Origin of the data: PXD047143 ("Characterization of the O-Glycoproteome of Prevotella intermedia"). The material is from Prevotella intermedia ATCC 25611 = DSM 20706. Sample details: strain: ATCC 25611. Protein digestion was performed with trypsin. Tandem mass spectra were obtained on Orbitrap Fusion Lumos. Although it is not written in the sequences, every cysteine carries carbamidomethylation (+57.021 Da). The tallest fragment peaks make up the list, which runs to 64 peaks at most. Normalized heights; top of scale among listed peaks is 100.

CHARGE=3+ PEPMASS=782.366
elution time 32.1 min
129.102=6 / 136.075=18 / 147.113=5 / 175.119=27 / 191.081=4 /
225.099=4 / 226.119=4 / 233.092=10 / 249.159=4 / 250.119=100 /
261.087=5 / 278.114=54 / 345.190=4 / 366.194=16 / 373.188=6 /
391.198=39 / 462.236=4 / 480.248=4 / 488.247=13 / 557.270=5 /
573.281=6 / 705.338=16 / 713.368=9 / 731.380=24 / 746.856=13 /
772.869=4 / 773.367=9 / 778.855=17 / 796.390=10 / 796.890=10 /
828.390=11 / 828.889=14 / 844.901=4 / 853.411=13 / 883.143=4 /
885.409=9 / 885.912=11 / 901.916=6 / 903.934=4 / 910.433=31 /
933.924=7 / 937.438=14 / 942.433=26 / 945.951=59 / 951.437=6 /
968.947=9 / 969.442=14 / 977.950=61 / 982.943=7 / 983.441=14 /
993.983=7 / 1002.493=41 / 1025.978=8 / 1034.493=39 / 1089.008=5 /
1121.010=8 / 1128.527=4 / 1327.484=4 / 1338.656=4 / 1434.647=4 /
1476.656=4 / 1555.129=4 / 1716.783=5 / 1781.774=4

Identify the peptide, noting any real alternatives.
NYIANNVM(ox)TYGEIDSRPTDR, probability 99%

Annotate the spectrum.
Imm-Y = 136.075 | y1 = 175.119 | a2 = 250.119 | b2-NH3 = 261.087 | b2 = 278.114 | y6 2+ = 366.194 | b3-H2O = 373.188 | b3 = 391.198 | b4 = 462.236 | y8 2+ = 480.248 | y4 = 488.247 | y10 2+ = 573.281 | y12 2+ = 705.338 | y6-H2O = 713.368 | y6 = 731.380 | y13-CH4SO 2+ = 746.856 | y13 2+ = 778.855 | y14-CH4SO 2+ = 796.390 | y14-CH4SO 2+ iso1 = 796.890 | y14 2+ = 828.390 | y14 2+ iso1 = 828.889 | y15-CH4SO 2+ = 853.411 | y15 2+ = 885.409 | y15 2+ iso1 = 885.912 | y16-CH4SO 2+ = 910.433 | y16-NH3 2+ = 933.924 | y16 2+ = 942.433 | b17-H2O 2+ = 968.947 | b17-NH3 2+ = 969.442 | b17 2+ = 977.950 | y18-CH4SO 2+ = 1002.493 | y18-NH3 2+ = 1025.978 | y18 2+ = 1034.493 | y10-NH3 = 1128.527

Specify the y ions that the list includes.
y1, y4, y6, y8, y10, y12, y13, y14, y15, y16 and y18.

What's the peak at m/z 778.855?
The m/z 778.855 peak is y13 2+, meaning the last 13 residues (MTYGEIDSRPTDR), charge 2+.

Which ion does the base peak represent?
The annotation at m/z 250.119 is a2, which stands for the first 2 residues (NY), charge 1+, minus CO.